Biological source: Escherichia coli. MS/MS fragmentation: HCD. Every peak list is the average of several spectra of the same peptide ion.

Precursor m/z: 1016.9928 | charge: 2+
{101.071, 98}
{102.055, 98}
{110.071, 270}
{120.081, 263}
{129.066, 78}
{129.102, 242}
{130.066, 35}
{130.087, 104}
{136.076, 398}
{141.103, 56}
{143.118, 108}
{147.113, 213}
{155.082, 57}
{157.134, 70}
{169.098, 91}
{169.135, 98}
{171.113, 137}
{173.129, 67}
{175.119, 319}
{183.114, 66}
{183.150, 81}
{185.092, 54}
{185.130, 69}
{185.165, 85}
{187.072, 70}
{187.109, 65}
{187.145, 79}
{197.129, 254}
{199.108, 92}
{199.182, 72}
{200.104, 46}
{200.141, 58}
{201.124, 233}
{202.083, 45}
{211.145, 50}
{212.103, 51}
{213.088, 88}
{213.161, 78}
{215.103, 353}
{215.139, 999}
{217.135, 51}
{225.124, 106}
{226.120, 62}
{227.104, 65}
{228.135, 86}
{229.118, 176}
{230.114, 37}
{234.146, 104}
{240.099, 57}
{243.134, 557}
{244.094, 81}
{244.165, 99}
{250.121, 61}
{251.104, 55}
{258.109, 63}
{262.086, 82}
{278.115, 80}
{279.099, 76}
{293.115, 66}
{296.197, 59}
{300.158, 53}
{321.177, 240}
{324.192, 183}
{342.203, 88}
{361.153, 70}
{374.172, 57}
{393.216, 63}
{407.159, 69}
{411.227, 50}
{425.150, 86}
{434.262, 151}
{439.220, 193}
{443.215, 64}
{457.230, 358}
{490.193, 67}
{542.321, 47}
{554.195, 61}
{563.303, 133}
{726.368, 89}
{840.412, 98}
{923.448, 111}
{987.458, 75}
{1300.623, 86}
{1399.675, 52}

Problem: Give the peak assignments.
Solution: 102.06 (a1), 129.10 (y1-H2O), 130.09 (y1-NH3), 136.08 (imm Y), 147.11 (y1), 173.13 (int(IS-CO)), 183.11 (int(IS-H2O)), 185.17 (int(IV-CO)), 187.11 (int(VD-CO)), 201.12 (int(IS)), 213.16 (int(IV)), 215.10 (int(VD)), 215.14 (a2), 225.12 (b2-H2O), 229.12 (int(DI)), 234.15 (y2), 243.13 (b2), 250.12 (int(NY-CO)), 251.10 (int(DY-CO)), 262.09 (int(M[Oxidation]N)), 278.12 (int(NY)), 279.10 (int(DY)), 293.12 (int(YE)), 321.18 (y3), 324.19 (b3-H2O), 342.20 (b3), 361.15 (int(VM[Oxidation]N)), 407.16 (int(NYE)), 425.15 (int(M[Oxidation]NY)), 434.26 (y4), 439.22 (b4-H2O), 443.22 (int(DIVD)), 457.23 (b4), 554.20 (int(M[Oxidation]NYE)), 563.30 (y5), 726.37 (y6), 840.41 (y7), 923.45 (y8-CH4SO), 1300.62 (y11-CH4SO), 1399.68 (y12-CH4SO)

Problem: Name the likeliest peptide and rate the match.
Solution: EIVDIVDYVM[Oxidation]NYEISSK (confident)

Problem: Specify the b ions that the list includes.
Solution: b2, b3 and b4.

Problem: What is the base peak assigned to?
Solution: It is a2 at m/z 215.139: the first 2 residues (EI), charge 1+, minus CO.

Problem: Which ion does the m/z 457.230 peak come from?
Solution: m/z 457.230 is due to b4, that is, the first 4 residues (EIVD), charge 1+.